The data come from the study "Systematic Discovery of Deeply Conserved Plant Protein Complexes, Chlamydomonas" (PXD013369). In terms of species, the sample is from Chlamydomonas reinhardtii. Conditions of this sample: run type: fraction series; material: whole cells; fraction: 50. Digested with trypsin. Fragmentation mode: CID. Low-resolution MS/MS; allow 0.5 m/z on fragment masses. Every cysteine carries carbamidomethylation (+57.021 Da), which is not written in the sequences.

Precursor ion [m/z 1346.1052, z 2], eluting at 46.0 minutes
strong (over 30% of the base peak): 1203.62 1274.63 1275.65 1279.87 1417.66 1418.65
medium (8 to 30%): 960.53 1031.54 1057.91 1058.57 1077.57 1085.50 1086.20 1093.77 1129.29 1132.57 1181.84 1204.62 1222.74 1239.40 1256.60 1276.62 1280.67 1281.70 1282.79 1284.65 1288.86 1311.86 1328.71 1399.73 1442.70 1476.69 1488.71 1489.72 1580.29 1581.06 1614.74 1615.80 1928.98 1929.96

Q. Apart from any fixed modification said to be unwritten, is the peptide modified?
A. No modification to report.

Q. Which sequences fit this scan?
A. VDDKYAHMATAAPATAGTGVADAAWDD, 0.99

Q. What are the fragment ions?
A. 1077.57: y11, 1417.66: y15, 1488.71: y16, 1181.84: y24++, 1239.40: y25++, 960.53: b8, 1031.54: b9, 1132.57: b10, 1203.62: b11, 1274.63: b12, 1442.70: b14, 1614.74: b16, 1928.98: b20, 1093.77: b23++, 1129.29: b24++, 1279.87: b26++, 1256.60: b12-H2O, 1204.62: b11 iso1, 1275.65: b12 iso1, 1418.65: y15 iso1, 1489.72: y16 iso1, 1615.80: b16 iso1, 1929.96: b20 iso1

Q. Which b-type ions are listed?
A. b8, b9, b10, b11, b12, b14, b16, b20, b23, b24 and b26.

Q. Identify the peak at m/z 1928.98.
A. The ion b20 gives the peak at m/z 1928.98; it corresponds to the first 20 residues (VDDKYAHMATAAPATAGTGV), charge 1+.